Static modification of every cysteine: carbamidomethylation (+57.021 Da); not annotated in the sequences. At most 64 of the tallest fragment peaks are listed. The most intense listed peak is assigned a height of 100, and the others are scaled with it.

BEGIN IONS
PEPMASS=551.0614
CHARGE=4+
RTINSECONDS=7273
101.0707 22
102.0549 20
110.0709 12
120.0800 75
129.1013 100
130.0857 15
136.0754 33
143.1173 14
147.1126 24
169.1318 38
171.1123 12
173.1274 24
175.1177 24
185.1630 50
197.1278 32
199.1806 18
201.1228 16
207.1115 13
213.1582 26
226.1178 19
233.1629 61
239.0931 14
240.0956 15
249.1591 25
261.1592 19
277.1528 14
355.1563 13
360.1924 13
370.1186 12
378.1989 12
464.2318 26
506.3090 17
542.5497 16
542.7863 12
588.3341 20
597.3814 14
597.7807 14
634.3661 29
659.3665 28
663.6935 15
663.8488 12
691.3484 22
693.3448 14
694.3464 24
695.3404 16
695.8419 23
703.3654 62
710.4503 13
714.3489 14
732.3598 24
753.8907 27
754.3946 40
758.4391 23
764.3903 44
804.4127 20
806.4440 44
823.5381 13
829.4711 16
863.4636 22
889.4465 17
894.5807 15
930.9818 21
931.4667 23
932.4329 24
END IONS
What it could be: {"LVKPGVTTGELDKVAEEFIR": 0.90}
Elemental formula: C99H165N25O31; Precursor error: +2.8 ppm; Backbone bonds with an ion: 8 of 19; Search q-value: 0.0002; Species: Bacteroides intestinalis; Observed mass: 2200.216 Da; Order taken from the database: L1-V2, P4-V6, G9-K13, A15-I19
Interpreted peaks: immonium E = 102.0549; immonium F = 120.0800; y1 = 175.1177; a2 = 185.1630; b2 = 213.1582; y18^3 = 663.6935; y12^2 = 703.3654; y13^2 = 753.8907; y13^2 M+1 = 754.3946; y6 = 764.3903; y14^2 = 804.4127; y7 = 863.4636; y17^2 = 930.9818
Probably mixed in: KINQILLAVADAALAK/3 at m/z 551.34, with y1 = 147.1126; y6 = 588.3341; y7 = 659.3665; b6 = 710.4503; y8 = 758.4391; b7 = 823.5381; y9 = 829.4711

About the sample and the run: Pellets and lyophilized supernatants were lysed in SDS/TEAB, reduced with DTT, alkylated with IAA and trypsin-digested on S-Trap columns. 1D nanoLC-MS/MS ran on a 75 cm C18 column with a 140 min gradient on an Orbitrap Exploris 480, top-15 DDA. Protease for the digest: trypsin. The peptide ions were fragmented by HCD; the mass spectrometer was Orbitrap Exploris 480.